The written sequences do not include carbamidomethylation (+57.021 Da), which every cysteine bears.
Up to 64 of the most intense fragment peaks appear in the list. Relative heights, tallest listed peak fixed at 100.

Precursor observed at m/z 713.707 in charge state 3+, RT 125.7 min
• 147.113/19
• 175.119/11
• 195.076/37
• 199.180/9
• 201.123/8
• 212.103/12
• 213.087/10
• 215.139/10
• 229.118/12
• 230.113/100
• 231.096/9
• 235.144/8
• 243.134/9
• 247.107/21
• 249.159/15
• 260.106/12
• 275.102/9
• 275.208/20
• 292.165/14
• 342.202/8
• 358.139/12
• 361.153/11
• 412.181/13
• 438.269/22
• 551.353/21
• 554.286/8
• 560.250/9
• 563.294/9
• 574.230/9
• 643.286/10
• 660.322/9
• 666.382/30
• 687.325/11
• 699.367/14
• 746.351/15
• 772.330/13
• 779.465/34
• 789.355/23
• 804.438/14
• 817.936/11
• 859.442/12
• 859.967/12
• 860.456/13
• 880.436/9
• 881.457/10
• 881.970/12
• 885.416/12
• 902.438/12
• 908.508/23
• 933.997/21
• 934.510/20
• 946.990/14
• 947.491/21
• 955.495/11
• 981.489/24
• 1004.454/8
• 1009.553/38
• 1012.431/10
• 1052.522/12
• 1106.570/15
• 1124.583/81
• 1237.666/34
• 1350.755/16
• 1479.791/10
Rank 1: [+43.0058]-TQMQKELLDTELDLYKK (tentative, 55%); or TQMQK[+43.0058]ELLDTELDLYKK (tentative, 40%)
The fragments leave the site open.
Annotation for the leading candidate: 147.11: y1 | 201.12: int LD-CO | 213.09: int TE-H2O | 215.14: int EL-CO | 229.12: int LD | 231.10: int TE | 243.13: int EL | 260.11: int QM | 275.21: y2 | 292.17: int YK | 342.20: int LLD | 438.27: y3 | 551.35: y4 | 554.29: y9-NH3^2+ | 643.29: b5-NH3 | 666.38: y5 | 772.33: b6-NH3 | 779.47: y6 | 789.36: b6 | 859.97: y14-NH3^2+ | 885.42: b7-NH3 | 902.44: b7 | 908.51: y7 | 934.00: y15^2+ | 1009.55: y8 | 1106.57: y9-H2O | 1124.58: y9 | 1237.67: y10 | 1350.76: y11 | 1479.79: y12

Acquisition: organism=Homo sapiens. The sample: strain: LoVo. The proteins underwent trypsin digestion. Peptides were fragmented with HCD.